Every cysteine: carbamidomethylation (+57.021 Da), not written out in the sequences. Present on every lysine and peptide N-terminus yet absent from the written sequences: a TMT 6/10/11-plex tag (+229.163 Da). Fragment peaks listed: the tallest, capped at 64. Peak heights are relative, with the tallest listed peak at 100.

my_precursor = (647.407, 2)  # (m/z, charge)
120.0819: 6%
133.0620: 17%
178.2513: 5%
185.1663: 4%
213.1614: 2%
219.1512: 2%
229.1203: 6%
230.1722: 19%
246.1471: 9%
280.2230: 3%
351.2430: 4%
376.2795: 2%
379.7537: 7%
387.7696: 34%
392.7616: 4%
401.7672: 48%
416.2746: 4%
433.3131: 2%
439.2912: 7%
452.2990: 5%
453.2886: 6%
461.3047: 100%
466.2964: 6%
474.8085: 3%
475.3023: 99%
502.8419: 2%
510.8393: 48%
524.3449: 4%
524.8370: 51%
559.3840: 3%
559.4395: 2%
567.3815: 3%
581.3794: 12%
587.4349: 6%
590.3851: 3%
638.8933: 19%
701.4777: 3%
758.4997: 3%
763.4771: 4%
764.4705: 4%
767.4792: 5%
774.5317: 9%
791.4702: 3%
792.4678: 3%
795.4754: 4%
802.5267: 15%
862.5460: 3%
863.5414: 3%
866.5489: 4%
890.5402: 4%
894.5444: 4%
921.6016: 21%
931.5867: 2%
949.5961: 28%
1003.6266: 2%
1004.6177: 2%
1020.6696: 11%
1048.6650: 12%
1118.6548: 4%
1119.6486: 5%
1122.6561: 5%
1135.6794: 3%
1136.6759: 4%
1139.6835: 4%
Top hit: KGGTFVLN - confident
Mods: only the fixed ones; Chemical formula: C54[13C]8H102N12[15N]2O15; Monoisotopic mass: 1292.7858 Da; Bonds covered: 6 of 7; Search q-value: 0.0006; Cleavage: one end was not made by the enzyme
Peaks accounted for: 120.0819 Imm-F | 133.0620 y1 | 185.1663 internal-VL-CO | 213.1614 internal-VL | 229.1203 y2-NH3 | 230.1722 cleaved tag | 246.1471 y2 | 392.7616 b4-H2O(2+) | 401.7672 b4(2+) | 466.2964 b5-H2O(2+) | 475.3023 b5(2+) | 524.8370 b6(2+) | 559.4395 a1 | 581.3794 b7(2+) | 587.4349 b1 | 638.8933 parent-NH3(2+) | 701.4777 b3 | 774.5317 a4 | 802.5267 b4 | 921.6016 a5 | 931.5867 b5-H2O | 949.5961 b5 | 1020.6696 a6 | 1048.6650 b6

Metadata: The sample was taken from Desulfitobacterium hafniense DCB-2. The sample: strain: DCB-2; material: cells; extract: OFF-Gel peptide fraction; fraction: 11. Digest: trypsin. For these measurements the instrument was Orbitrap Fusion Lumos and fragmentation was done by HCD.